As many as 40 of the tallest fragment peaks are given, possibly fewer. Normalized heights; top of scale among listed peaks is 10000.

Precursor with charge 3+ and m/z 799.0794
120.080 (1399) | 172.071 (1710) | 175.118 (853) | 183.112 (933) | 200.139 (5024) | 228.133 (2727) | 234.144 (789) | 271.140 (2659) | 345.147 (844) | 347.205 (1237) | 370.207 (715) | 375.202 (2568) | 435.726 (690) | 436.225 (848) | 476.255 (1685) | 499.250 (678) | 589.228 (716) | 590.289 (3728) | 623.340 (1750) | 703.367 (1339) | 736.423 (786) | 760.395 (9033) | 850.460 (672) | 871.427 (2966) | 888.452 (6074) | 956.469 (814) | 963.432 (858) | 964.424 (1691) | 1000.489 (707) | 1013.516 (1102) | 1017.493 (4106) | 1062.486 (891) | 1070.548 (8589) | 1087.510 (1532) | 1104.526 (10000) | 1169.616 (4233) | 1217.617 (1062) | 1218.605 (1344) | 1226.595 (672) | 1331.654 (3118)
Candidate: GNVVEITNEGNVVGYNIFEISK
Conf.: 99%
PTMs: none
Elemental formula: C106H167N27O36
Backbone bonds with an ion: 12 of 21
Explained peaks: 234.144 y2; 623.340 y5; 736.423 y6; 850.460 y7; 1013.516 y8; 1070.548 y9; 1169.616 y10; 172.071 b2; 271.140 b3; 370.207 b4; 499.250 b5; 956.469 b9; 1226.595 b12; 120.080 imm. F
Probably mixed in: NLFTGWEDVNLSEQGINEATR (3+, m/z 798.39): 175.118 y1; 228.133 b2; 347.205 y3; 375.202 b3; 590.289 y5; 703.367 y6; 760.395 y7; 888.452 y8; 1017.493 y9; 1062.486 b9; 1104.526 y10; 1331.654 y12

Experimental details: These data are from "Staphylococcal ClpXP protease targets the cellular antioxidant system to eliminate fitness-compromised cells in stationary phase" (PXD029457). Sample organism: Staphylococcus aureus. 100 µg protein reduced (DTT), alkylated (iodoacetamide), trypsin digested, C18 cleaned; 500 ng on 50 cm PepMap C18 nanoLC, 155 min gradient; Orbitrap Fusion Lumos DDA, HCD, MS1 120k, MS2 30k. Digestion of the proteins employed trypsin. The peptides were measured on Orbitrap Fusion Lumos.